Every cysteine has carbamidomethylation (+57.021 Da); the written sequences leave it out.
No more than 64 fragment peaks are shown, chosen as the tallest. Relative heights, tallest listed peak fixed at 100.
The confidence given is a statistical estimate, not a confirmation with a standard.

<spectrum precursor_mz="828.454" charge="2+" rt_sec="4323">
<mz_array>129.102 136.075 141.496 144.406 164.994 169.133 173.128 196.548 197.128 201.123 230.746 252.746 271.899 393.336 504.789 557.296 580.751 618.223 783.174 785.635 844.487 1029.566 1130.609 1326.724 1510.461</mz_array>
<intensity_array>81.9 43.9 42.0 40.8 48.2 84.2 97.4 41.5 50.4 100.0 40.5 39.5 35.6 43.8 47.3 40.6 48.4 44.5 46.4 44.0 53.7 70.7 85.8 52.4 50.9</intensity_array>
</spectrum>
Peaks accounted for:
y8	844.487
y10	1029.566
y11	1130.609
y13	1326.724
b2	201.123
y1-H2O	129.102
y11-NH3^2	557.296
a2	173.128
Peptide call: SLEPVTGQLNNTIAAK [strong, 90%]
Modifications: none | Formula: C71H122N20O25 | Explained intensity: 42% | Protein match: Enhancer of mRNA-decapping protein 4 (EDC4, A0A671V9L7) | Residues: 1053-1068 | Neutral mass: 1654.893 Da | Residues the ladder does not order: S1-L2, P4-V5, G7-Q8, L9-K16

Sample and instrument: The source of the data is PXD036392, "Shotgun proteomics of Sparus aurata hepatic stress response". Origin (species): Sparus aurata. Label-free shotgun proteomics of gilthead seabream liver to characterise the hepatic stress response. Three separate trials (overcrowding, repeated net handling with air exposure, and hypoxia) each compared a control group with a challenged group in triplicate tanks, with two fish sampled per tank. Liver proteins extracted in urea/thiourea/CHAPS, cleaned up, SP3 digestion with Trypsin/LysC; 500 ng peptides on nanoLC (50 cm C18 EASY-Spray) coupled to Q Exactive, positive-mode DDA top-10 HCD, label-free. Peptides were generated by digestion with trypsin. Instrument used: Q Exactive.